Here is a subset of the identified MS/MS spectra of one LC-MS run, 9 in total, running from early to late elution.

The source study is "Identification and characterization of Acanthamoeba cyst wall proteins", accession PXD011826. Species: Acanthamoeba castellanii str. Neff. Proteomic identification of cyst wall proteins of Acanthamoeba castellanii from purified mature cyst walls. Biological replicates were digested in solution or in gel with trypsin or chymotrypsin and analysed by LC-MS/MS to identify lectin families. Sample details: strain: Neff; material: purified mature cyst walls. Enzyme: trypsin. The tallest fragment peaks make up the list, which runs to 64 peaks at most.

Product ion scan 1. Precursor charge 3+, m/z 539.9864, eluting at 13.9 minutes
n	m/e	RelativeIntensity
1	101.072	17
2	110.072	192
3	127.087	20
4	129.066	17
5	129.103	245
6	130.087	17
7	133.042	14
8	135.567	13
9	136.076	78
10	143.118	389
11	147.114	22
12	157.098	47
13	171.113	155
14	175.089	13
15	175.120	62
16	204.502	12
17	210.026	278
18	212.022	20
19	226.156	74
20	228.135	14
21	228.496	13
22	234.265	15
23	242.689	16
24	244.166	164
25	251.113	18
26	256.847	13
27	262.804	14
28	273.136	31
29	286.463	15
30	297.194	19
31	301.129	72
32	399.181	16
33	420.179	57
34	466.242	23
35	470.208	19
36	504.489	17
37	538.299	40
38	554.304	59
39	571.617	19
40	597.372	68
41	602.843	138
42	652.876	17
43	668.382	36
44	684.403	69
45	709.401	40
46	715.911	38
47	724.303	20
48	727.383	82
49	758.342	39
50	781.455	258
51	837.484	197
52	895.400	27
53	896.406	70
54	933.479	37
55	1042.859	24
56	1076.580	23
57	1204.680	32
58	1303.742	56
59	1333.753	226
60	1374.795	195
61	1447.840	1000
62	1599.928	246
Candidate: AVIGRPDKPSGPAKPK, 90%
Molecular formula: C72H124N22O20
Error: +0.7 ppm
Intensity explained: 53%
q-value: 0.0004
Protein's organism: Acanthamoeba castellanii
Fragment matches: 129.103 y1-H2O; 130.087 y1-NH3; 143.118 a2; 147.114 y1; 171.113 b2; 226.156 y2-H2O; 244.166 y2; 297.194 internal PAK; 538.299 internal PSGPAK; 597.372 y6; 684.403 y7; 709.401 b7; 715.911 y14-NH3^2; 781.455 y8; 1374.795 b14; 1447.840 y14

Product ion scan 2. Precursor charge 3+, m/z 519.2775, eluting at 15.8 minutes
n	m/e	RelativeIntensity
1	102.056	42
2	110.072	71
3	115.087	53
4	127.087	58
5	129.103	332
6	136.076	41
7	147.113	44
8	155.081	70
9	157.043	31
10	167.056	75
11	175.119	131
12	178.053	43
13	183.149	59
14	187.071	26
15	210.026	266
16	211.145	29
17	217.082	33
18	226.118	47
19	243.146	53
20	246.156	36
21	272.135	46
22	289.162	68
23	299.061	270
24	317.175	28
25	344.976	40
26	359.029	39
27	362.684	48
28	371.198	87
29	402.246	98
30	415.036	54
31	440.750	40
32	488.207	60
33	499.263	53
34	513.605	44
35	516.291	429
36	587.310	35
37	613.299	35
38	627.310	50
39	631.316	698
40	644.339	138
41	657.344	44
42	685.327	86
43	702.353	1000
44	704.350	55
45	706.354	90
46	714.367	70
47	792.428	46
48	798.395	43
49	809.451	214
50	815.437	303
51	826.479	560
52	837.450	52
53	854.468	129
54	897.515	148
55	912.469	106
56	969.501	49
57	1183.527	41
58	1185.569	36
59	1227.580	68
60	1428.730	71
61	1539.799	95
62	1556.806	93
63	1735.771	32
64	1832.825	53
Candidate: KNKSEGPLADNINR, 99%
Molecular formula: C64H110N22O23
Error: -0.5 ppm
Intensity explained: 62%
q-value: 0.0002
Protein's organism: Acanthamoeba castellanii
Fragment matches: 102.056 immonium E; 127.087 internal GP-CO; 155.081 internal GP; 175.119 y1; 183.149 internal PL-CO; 187.071 internal EG; 211.145 internal PL; 217.082 internal SE; 226.118 b2-NH3; 243.146 b2; 272.135 y2-NH3; 289.162 y2; 362.684 b7-NH3^2; 371.198 b7^2; 402.246 y3; 499.263 y4-NH3; 513.605 precursor-NH3^3; 516.291 y4; 587.310 b5; 627.310 b6-NH3; 631.316 y5; 644.339 b6; 657.344 y12^2; 685.327 y6-NH3; 702.353 y6; 714.367 y13^2; 815.437 y7; 826.479 a8; 837.450 b8-NH3; 854.468 b8

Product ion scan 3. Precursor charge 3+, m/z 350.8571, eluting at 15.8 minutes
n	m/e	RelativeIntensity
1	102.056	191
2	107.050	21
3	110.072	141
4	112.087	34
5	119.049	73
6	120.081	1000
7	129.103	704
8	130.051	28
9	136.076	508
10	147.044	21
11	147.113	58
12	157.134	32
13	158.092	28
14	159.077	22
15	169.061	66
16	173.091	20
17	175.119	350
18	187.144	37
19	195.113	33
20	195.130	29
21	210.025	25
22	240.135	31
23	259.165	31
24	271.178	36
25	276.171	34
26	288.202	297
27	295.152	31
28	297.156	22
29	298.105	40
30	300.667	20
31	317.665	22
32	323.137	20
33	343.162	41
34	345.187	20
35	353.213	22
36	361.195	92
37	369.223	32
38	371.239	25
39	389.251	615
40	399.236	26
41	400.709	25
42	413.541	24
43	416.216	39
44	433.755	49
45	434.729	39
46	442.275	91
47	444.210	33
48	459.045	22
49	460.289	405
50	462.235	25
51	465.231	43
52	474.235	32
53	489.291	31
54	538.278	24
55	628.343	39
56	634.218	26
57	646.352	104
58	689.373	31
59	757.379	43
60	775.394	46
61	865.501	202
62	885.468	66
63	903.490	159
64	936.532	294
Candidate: FKEGEATLR, 99%
Molecular formula: C46H75N13O15
Error: -1.0 ppm
Intensity explained: 53%
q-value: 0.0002
Protein's organism: Acanthamoeba castellanii
Fragment matches: 102.056 immonium E; 112.087 immonium R-NH3; 120.081 immonium F; 158.092 y1-NH3; 173.091 internal AT; 175.119 y1; 195.130 y3^2; 271.178 y2-NH3; 276.171 b2; 288.202 y2; 371.239 y3-H2O; 389.251 y3; 442.275 y4-H2O; 444.210 internal KEGE; 460.289 y4; 462.235 b4; 628.343 y6-H2O; 646.352 y6; 757.379 y7-H2O; 775.394 y7; 903.490 y8

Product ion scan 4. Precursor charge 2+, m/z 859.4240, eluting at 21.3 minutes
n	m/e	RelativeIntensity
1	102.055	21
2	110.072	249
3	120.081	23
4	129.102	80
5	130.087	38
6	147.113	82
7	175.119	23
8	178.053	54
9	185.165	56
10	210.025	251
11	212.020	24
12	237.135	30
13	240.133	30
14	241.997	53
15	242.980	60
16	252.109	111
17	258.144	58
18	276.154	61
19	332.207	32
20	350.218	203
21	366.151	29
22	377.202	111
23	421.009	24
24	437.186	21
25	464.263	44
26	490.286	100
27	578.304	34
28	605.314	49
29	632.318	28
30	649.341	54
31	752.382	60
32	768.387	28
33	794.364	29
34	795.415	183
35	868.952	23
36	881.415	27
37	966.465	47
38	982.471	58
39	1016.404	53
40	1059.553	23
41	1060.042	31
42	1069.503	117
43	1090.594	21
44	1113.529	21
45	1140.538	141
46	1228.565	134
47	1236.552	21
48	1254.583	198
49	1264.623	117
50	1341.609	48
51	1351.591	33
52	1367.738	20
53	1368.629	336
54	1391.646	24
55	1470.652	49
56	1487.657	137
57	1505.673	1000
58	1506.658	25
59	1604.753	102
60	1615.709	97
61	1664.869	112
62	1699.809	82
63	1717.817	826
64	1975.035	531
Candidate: IVHNNASTEFDLTEK, 99%
Molecular formula: C74H116N20O27
Error: +0.9 ppm
Intensity explained: 56%
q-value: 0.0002
Protein's organism: Acanthamoeba castellanii
Fragment matches: 102.055 immonium E; 110.072 immonium H; 120.081 immonium F; 129.102 y1-H2O; 130.087 y1-NH3; 147.113 y1; 185.165 a2; 237.135 internal VH; 252.109 internal HN; 258.144 y2-H2O; 276.154 y2; 332.207 b3-H2O; 350.218 b3; 366.151 internal HNN; 377.202 y3; 437.186 internal HNNA; 464.263 b4; 490.286 y4; 578.304 b5; 605.314 y5; 632.318 b6-NH3; 649.341 b6; 752.382 y6; 794.364 y14-NH3^2; 966.465 b9; 982.471 y8; 1069.503 y9; 1113.529 b10; 1140.538 y10; 1228.565 b11; 1254.583 y11; 1351.591 y12-NH3; 1368.629 y12; 1505.673 y13; 1604.753 y14

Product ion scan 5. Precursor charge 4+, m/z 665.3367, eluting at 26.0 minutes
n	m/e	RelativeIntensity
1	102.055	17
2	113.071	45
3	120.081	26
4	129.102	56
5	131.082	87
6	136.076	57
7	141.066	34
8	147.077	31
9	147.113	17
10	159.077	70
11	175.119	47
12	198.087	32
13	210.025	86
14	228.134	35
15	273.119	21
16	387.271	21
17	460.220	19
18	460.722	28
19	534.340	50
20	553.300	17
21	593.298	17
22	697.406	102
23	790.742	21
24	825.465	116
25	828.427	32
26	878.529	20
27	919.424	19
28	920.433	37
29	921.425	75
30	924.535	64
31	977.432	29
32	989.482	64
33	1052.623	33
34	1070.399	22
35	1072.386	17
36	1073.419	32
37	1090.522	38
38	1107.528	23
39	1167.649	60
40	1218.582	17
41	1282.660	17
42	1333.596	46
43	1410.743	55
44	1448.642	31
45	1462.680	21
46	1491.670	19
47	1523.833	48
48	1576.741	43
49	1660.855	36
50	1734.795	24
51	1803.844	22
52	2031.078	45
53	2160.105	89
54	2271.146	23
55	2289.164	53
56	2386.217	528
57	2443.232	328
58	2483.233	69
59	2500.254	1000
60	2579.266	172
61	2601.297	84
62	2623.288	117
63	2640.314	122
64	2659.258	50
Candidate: GTGGPEEVRDHLQDDKVQYFIVR, 99%
Molecular formula: C116H180N34O38
Error: -0.8 ppm
Intensity explained: 70%
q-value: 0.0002
Protein's organism: Acanthamoeba castellanii
Fragment matches: 102.055 immonium E; 120.081 immonium F; 131.082 a2; 136.076 immonium Y; 141.066 b2-H2O; 159.077 b2; 175.119 y1; 198.087 b3-H2O; 228.134 internal VQ; 273.119 b4; 387.271 y3; 534.340 y4; 697.406 y5; 825.465 y6; 924.535 y7; 1052.623 y8; 1167.649 y9; 1282.660 y10; 1410.743 y11; 1491.670 b14; 1523.833 y12; 1660.855 y13; 1734.795 b16; 2031.078 y16; 2160.105 y17; 2271.146 y18-H2O; 2289.164 y18; 2386.217 y19; 2443.232 y20; 2483.233 y21-NH3; 2500.254 y21; 2601.297 y22

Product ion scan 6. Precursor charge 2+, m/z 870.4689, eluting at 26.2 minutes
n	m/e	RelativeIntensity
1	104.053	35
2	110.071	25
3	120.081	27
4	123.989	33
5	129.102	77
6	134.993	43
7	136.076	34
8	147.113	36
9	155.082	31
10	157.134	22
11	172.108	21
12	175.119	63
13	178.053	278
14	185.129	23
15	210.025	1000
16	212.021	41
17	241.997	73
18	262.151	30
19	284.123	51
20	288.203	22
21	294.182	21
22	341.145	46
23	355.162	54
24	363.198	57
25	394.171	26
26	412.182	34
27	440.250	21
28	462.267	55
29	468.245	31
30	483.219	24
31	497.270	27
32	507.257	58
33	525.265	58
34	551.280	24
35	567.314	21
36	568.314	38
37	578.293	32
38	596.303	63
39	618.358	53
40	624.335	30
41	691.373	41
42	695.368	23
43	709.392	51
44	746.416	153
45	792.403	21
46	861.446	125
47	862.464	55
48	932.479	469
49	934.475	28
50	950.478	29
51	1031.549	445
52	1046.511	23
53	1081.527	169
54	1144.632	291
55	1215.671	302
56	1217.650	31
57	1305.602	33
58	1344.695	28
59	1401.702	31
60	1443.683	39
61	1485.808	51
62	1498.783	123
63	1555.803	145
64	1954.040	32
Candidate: LAGPGEALVADQGVVTSR, 99%
Molecular formula: C74H126N22O26
Error: +1.1 ppm
Intensity explained: 54%
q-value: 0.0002
Protein's organism: Acanthamoeba castellanii
Fragment matches: 155.082 internal GP; 157.134 a2; 175.119 y1; 185.129 b2; 262.151 y2; 284.123 internal PGE; 341.145 internal GPGE; 355.162 internal PGEA; 363.198 y3; 462.267 y4; 468.245 internal PGEAL; 497.270 a6; 507.257 b6-H2O; 525.265 b6; 567.314 internal PGEALV; 578.293 b7-H2O; 596.303 b7; 618.358 y6; 691.373 b8-H2O; 709.392 b8; 746.416 y7; 861.446 y8; 932.479 y9; 1031.549 y10; 1144.632 y11; 1215.671 y12; 1344.695 y13; 1498.783 y15; 1555.803 y16

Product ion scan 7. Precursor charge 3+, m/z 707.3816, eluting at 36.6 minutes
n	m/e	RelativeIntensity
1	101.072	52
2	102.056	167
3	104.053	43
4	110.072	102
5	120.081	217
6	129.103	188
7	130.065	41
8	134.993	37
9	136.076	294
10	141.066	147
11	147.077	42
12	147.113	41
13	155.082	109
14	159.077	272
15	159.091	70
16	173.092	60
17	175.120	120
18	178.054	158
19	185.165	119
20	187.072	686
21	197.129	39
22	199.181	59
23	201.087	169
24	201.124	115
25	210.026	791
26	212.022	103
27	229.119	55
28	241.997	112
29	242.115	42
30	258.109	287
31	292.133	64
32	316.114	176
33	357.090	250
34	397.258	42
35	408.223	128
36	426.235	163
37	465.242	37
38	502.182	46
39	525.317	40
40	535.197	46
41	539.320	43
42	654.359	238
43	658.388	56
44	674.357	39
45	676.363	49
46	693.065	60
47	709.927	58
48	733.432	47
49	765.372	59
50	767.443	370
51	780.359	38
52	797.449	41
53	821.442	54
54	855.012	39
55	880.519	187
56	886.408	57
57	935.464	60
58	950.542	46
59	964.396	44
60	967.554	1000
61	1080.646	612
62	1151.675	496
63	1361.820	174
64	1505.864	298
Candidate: GEAEDLSGPLAISIIEQHLK, 99%
Molecular formula: C93H154N24O32
Error: +3.2 ppm
Intensity explained: 62%
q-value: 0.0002
Protein's organism: Acanthamoeba castellanii
Fragment matches: 101.072 immonium Q; 102.056 immonium E; 110.072 immonium H; 129.103 y1-H2O; 147.113 y1; 155.082 internal GP; 159.077 a2; 173.092 internal EA-CO; 187.072 b2; 201.087 internal EA; 201.124 internal LS; 229.119 internal DL; 242.115 internal SGP; 258.109 b3; 316.114 internal AED; 397.258 y3; 502.182 b5; 525.317 y4; 654.359 y5; 709.927 y13^2; 767.443 y6; 880.519 y7; 950.542 y8-NH3; 967.554 y8; 1080.646 y9; 1151.675 y10; 1361.820 y12; 1505.864 y14

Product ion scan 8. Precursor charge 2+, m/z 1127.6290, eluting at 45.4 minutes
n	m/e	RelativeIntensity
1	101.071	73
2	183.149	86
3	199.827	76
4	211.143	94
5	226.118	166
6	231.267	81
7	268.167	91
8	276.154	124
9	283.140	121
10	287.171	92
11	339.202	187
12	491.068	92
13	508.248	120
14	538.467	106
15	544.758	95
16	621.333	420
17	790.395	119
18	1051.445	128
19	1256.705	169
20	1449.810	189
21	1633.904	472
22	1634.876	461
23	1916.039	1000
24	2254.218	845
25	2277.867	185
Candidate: LPGAPGQPSPLLQYFSVLLEK, 90%
Molecular formula: C107H168N24O29
Error: +1.1 ppm
Intensity explained: 59%
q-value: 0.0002
Protein's organism: Acanthamoeba castellanii
Fragment matches: 101.071 immonium Q; 183.149 a2; 211.143 b2; 226.118 internal QP; 268.167 b3; 276.154 y2; 283.140 internal PGQ; 339.202 b4; 508.248 internal PGAPGQ; 621.333 b7; 1256.705 b13; 1449.810 y12; 1633.904 y14; 1916.039 y17

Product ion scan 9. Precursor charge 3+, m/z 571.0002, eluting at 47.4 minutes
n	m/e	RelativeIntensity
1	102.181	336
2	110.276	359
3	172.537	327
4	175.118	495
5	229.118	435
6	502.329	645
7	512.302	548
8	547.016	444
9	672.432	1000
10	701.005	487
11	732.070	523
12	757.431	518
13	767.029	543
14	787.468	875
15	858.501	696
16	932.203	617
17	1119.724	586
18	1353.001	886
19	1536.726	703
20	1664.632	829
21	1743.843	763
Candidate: VEPVMLAIADGLTLLR, 90%
Molecular formula: C77H135N19O22S
Error: +2.2 ppm
Intensity explained: 33%
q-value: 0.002
Protein's organism: Acanthamoeba castellanii
Fragment matches: 175.118 y1; 229.118 b2; 502.329 y4; 672.432 y6; 787.468 y7; 858.501 y8